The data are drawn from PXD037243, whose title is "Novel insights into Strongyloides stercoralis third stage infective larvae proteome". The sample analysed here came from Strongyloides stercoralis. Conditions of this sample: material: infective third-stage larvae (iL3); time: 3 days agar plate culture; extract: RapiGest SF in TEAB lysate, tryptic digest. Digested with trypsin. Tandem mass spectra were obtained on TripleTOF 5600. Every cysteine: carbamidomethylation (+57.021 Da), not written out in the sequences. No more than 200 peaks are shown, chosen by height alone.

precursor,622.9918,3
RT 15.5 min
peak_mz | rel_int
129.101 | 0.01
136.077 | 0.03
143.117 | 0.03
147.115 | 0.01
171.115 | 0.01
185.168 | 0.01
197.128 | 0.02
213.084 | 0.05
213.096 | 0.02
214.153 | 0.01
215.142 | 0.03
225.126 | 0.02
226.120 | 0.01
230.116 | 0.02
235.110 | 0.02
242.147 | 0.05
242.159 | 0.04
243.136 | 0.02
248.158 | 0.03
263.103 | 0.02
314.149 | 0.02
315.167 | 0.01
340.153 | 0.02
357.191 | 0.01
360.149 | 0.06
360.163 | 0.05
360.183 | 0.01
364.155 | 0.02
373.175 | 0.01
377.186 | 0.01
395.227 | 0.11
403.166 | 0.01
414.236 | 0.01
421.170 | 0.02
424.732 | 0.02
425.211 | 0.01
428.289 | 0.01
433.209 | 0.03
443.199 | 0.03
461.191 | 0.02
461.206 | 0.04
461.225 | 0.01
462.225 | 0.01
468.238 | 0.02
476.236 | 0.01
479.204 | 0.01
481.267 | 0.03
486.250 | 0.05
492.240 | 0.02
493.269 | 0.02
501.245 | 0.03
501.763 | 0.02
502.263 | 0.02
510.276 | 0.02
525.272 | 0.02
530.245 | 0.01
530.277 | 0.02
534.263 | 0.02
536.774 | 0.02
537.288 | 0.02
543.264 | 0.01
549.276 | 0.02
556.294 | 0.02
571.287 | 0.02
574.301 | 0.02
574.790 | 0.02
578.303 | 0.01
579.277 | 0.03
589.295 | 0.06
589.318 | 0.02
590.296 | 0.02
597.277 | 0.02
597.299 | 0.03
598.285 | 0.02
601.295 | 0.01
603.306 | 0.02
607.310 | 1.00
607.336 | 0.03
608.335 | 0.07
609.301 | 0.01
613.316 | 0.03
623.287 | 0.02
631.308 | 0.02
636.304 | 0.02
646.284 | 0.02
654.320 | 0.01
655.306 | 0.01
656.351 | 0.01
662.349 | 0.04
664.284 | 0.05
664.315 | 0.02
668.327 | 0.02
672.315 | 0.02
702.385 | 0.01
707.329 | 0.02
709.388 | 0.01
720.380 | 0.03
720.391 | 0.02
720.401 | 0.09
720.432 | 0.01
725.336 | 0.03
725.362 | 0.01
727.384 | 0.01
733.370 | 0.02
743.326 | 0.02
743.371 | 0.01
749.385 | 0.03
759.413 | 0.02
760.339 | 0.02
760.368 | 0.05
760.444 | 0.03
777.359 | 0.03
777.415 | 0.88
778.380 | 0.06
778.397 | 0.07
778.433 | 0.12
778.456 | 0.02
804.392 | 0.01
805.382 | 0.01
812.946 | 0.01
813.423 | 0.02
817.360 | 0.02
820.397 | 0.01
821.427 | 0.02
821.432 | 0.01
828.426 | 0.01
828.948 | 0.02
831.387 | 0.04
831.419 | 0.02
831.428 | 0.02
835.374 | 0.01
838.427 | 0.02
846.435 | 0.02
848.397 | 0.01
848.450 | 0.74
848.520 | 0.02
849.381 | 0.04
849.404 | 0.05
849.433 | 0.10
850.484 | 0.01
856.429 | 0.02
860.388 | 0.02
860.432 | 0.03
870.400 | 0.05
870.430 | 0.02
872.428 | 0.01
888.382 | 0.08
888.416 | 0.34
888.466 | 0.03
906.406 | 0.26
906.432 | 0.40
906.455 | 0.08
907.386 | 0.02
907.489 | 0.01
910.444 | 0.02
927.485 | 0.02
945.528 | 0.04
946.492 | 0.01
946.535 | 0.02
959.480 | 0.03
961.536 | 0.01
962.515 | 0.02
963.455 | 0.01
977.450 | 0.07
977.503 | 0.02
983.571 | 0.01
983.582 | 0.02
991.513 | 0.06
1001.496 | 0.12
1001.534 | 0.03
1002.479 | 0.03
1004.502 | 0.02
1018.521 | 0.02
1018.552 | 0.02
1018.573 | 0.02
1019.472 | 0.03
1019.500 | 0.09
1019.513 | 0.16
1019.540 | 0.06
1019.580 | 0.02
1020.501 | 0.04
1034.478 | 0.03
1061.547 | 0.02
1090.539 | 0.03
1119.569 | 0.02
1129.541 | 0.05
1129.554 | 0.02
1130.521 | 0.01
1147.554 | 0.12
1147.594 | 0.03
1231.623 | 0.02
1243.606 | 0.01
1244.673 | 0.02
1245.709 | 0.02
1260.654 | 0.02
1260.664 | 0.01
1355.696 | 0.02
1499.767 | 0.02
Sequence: ELDKEYAGIAGLPDFTK (confident, 99%)
Modified residues: none | Calculated monoisotopic mass: 1865.9411 Da | Precursor error: +6.7 ppm | Matched intensity: 53% | Cleavages seen: 11 of 16 | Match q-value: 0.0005 | Neutral mass: 1865.954 Da | Stretches of unproven order: E1-L2, D3-K4, E5-A7, P13-D14
Ions assigned: {"147.12": "y1", "248.16": "y2", "395.23": "y3", "607.31": "y5", "720.39": "y6", "777.42": "y7", "848.45": "y8", "424.73": "y8 2+", "961.54": "y9", "481.27": "y9 2+", "1018.55": "y10", "243.14": "b2", "486.25": "b4", "849.40": "b7", "906.43": "b8", "1019.50": "b9", "1090.54": "b10", "1147.55": "b11", "1260.65": "b12", "129.10": "y1-H2O", "492.24": "y4-H2O", "589.30": "y5-H2O", "702.39": "y6-H2O", "759.41": "y7-H2O", "831.42": "y8-NH3", "1001.53": "y10-NH3", "804.39": "y15-NH3 2+", "225.13": "b2-H2O", "340.15": "b3-H2O", "468.24": "b4-H2O", "597.28": "b5-H2O", "760.34": "b6-H2O", "831.39": "b7-H2O", "888.42": "b8-H2O", "1001.50": "b9-H2O", "1002.48": "b9-NH3", "501.25": "b9-H2O 2+", "536.77": "b10-H2O 2+", "1129.55": "b11-H2O", "1130.52": "b11-NH3", "1243.61": "b12-NH3", "215.14": "a2", "991.51": "a9", "1119.57": "a11", "263.10": "int DF", "421.17": "int EYAG", "136.08": "Y immonium", "590.30": "y5-H2O isotope"}